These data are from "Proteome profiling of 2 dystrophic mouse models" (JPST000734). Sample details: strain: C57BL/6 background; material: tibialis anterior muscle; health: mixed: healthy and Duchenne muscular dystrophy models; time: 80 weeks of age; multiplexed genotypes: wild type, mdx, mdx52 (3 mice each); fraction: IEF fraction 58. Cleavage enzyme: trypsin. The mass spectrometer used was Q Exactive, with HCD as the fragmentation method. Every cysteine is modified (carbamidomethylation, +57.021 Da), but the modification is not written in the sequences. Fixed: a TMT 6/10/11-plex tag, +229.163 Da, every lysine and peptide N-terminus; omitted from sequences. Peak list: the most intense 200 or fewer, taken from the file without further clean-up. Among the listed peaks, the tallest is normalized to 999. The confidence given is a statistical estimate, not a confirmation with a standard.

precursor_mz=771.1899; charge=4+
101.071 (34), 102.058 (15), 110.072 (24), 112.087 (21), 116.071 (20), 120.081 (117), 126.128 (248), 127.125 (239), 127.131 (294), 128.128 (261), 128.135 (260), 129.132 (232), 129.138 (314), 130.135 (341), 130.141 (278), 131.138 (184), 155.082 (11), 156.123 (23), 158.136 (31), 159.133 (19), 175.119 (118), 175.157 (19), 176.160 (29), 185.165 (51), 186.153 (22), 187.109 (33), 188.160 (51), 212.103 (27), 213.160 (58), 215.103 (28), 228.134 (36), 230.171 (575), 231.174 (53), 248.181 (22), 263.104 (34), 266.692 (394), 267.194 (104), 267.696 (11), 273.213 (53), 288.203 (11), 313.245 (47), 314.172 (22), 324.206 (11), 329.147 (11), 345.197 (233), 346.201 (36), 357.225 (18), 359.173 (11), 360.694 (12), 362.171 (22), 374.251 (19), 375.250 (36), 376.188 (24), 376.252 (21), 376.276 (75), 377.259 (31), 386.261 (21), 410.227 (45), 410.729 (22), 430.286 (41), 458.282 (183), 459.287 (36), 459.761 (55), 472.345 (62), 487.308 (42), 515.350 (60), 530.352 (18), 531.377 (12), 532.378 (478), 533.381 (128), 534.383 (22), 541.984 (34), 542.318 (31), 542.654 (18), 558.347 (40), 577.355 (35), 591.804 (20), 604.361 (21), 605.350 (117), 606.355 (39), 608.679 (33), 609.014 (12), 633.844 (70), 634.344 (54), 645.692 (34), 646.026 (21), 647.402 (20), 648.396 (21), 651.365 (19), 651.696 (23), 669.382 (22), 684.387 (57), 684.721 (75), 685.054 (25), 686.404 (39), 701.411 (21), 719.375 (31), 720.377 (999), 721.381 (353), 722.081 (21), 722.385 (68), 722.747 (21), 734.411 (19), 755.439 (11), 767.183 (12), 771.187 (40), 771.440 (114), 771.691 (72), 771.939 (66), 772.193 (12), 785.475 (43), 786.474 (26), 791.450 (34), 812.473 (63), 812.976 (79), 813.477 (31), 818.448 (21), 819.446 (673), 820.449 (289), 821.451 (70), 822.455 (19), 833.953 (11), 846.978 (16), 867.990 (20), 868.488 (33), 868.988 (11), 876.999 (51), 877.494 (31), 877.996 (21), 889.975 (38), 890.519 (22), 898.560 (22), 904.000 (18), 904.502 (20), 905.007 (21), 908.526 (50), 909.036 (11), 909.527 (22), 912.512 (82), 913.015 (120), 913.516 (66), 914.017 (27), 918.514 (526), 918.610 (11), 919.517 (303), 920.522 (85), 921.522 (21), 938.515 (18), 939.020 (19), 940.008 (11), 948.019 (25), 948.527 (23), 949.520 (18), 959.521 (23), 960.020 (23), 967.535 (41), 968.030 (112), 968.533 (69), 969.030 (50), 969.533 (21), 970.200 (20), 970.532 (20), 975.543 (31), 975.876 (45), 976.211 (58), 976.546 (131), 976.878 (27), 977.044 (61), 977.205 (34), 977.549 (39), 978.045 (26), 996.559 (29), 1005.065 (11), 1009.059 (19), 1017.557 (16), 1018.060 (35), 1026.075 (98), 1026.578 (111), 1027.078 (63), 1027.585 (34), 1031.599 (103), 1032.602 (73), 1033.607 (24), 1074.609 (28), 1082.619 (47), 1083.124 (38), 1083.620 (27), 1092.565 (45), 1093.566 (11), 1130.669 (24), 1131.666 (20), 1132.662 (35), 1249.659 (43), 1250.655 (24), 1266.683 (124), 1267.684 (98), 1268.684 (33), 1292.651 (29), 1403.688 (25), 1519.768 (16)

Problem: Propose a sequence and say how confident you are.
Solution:
1) DLFDVVIVQAEKPNFFNDKR (99%)

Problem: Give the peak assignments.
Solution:
101.071 immonium Q
112.087 immonium R-NH3
120.081 immonium F
126.128 reporter
127.125 reporter
127.131 reporter
128.128 reporter
128.135 reporter
129.132 reporter
129.138 reporter
130.135 reporter
130.141 reporter
131.138 reporter
175.119 y1
185.165 int(VI-CO)
187.109 int(DV-CO)
212.103 int(PN)
213.160 int(VI)
215.103 int(DV)
228.134 int(VQ)
230.171 cleaved tag
231.174 cleaved tag isotope
263.104 int(FD)
266.692 y2++
267.194 y2++ isotope
267.696 y2++ 2nd isotope
314.172 int(DVV)
324.206 y3++
329.147 int(QAE)
345.197 b1
346.201 b1 isotope
359.173 int(PNF)
362.171 int(FDV)
376.188 int(LFD)
430.286 a2
458.282 b2
459.287 b2 isotope
487.308 int(EK)
515.350 y2-NH3
532.378 y2
533.381 y2 isotope
534.383 y2 2nd isotope
541.984 y9+++
542.318 y9+++ isotope
542.654 y9+++ 2nd isotope
558.347 int(AEK)
577.355 a3
605.350 b3
606.355 b3 isotope
608.679 y11+++
609.014 y11+++ isotope
633.844 y8++
634.344 y8++ isotope
647.402 y3
651.365 y12+++
651.696 y12+++ isotope
684.387 y13+++
684.721 y13+++ isotope
685.054 y13+++ 2nd isotope
686.404 int(QAEK)
720.377 b4
721.381 b4 isotope
722.081 y14+++
722.385 b4 2nd isotope
771.187 parent++++
771.440 parent++++ isotope
771.691 parent++++ 2nd isotope
771.939 parent++++ 3rd isotope
791.450 a5
812.473 y9++
812.976 y9++ isotope
813.477 y9++ 2nd isotope
819.446 b5
820.449 b5 isotope
821.451 b5 2nd isotope
822.455 b5 3rd isotope
867.990 y10-H2O++
868.488 y10-NH3++
868.988 y10-NH3++ isotope
876.999 y10++
877.494 y10++ isotope
877.996 y10++ 2nd isotope
890.519 a6
904.000 y11-NH3++
904.502 y11-NH3++ isotope
905.007 y11-NH3++ 2nd isotope
912.512 y11++
913.015 y11++ isotope
913.516 y11++ 2nd isotope
914.017 y11++ 3rd isotope
918.514 b6
919.517 b6 isotope
920.522 b6 2nd isotope
921.522 b6 3rd isotope
967.535 y12-H2O++
968.030 y12-NH3++
968.533 y12-NH3++ isotope
969.030 y12-NH3++ 2nd isotope
969.533 y12-NH3++ 3rd isotope
976.546 y12++
977.044 y12++ isotope
977.549 y12++ 2nd isotope
978.045 y12++ 3rd isotope
1017.557 y13-NH3++
1018.060 y13-NH3++ isotope
1026.075 y13++
1026.578 y13++ isotope
1027.078 y13++ 2nd isotope
1027.585 y13++ 3rd isotope
1031.599 b7
1032.602 b7 isotope
1033.607 b7 2nd isotope
1082.619 y14++
1083.124 y14++ isotope
1083.620 y14++ 2nd isotope
1130.669 b8
1131.666 b8 isotope
1249.659 y8-NH3
1250.655 y8-NH3 isotope
1266.683 y8
1267.684 y8 isotope
1268.684 y8 2nd isotope

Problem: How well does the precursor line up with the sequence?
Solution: Expected m/z 771.1890; deviation +1.2 ppm.